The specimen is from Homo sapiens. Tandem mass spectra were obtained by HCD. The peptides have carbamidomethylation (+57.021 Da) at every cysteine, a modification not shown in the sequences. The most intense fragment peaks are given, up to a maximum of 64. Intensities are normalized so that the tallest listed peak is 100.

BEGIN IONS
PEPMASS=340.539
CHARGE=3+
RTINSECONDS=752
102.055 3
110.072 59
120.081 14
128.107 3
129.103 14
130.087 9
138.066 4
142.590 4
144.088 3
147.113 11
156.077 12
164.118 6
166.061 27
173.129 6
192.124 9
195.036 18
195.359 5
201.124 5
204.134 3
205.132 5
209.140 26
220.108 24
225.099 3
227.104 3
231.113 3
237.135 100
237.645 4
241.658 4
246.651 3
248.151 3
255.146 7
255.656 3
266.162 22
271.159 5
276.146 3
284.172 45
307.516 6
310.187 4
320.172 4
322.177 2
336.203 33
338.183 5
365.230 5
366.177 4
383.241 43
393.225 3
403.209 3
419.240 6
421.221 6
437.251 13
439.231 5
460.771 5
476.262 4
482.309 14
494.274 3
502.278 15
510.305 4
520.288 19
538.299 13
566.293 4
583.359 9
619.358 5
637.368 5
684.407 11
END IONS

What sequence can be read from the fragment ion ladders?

For precursor m/z 340.539 and charge 3+: neutral mass 1018.595 Da.

With water plus a proton (19.018) as the starting point, the y ladder from the C-terminus reads:
y1 147.113: +128.095 = K
y2 284.172: +137.059 = H
y3 383.241: +99.069 = V
y4 482.309: +99.068 = V
y5 583.359: +101.050 = T
y6 684.407: +101.048 = T
Taking the last y ion from MH+ leaves 335.20 = unidentified residues

b ladder (N-terminus first), start = proton (1.007):
b2 237.135: +236.128 = tentatively H + V, order unknown
b3 336.203: +99.068 = V
b4 437.251: +101.048 = T
b5 538.299: +101.048 = T
b6 637.368: +99.069 = V
MH+ less water exceeds the last b ion by 364.22, corresponding to unidentified residues

Putting the steps together: [gap 236.128]VTTVVHK. This is not a full sequence.

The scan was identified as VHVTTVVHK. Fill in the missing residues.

236.128 = VH (calculated 236.127)
Total: 1018.592 Da calculated, 1018.595 Da from the precursor.

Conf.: confident, 99%
Fragment matches:
y1+ 147.113
y2+ 284.172
y2++ 142.590
y3+ 383.241
y3++ 192.124
y4+ 482.309
y4++ 241.658
y5+ 583.359
y6+ 684.407
y8++ 460.771
y8+++ 307.516
b2+ 237.135
b3+ 336.203
b4+ 437.251
b5+ 538.299
b6+ 637.368
y1-H2O+ 129.103
y1-NH3+ 130.087
y2-H2O+ 266.162
y3-H2O+ 365.230
b4-H2O+ 419.240
b5-H2O+ 520.288
b6-H2O+ 619.358
a2+ 209.140
precursor++ 510.305
int. VT-CO 173.129
int. VT 201.124
int. HVT-H2O 320.172
int. HVT 338.183
int. HVTT 439.231
immonium H 110.072